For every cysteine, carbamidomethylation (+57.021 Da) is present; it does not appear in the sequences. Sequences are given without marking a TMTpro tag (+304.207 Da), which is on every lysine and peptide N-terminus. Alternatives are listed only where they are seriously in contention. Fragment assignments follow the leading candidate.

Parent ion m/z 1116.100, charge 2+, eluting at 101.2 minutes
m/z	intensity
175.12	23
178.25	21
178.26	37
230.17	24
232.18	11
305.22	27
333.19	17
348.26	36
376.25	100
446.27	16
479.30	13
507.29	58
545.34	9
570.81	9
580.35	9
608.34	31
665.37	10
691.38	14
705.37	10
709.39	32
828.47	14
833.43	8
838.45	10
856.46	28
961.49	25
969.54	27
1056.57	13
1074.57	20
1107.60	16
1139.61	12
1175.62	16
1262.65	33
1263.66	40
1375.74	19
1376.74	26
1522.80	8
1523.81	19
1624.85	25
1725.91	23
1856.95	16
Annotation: 376.25 (b1) | 507.29 (b2) | 1263.66 (y12 isotope) | 348.26 (a1) | 1262.65 (y12) | 709.39 (b4) | 608.34 (b3) | 856.46 (b5) | 305.22 (whole tag) | 969.54 (b6) | 1376.74 (y13 isotope) | 961.49 (y9) | 175.12 (y1) | 1074.57 (y10) | 1375.74 (y13) | 333.19 (y3) | 1175.62 (y11) | 446.27 (y4) | 691.38 (b4-H2O) | 828.47 (a5) | 479.30 (a2) | 1056.57 (b7) | 1139.61 (b8-H2O) | 705.37 (y6) | 838.45 (b5-H2O) | 545.34 (y5) | 580.35 (a3) | 1522.80 (y14) | 833.43 (y7)
Ranking:
- AMTTFLSTLGAQCVIASR	very strong, 99%
Calculated monoisotopic mass: 2230.1774 Da; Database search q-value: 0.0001; Organism: Mus musculus; Residues the ladder does not order: G10-A11, A16-S17

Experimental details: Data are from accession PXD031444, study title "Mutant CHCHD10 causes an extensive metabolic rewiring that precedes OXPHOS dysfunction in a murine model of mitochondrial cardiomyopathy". The sample analysed here came from Mus musculus. Experimental condition: material: heart. Proteins were subjected to digestion with trypsin. How were the spectra acquired? On Orbitrap Fusion Lumos, using HCD.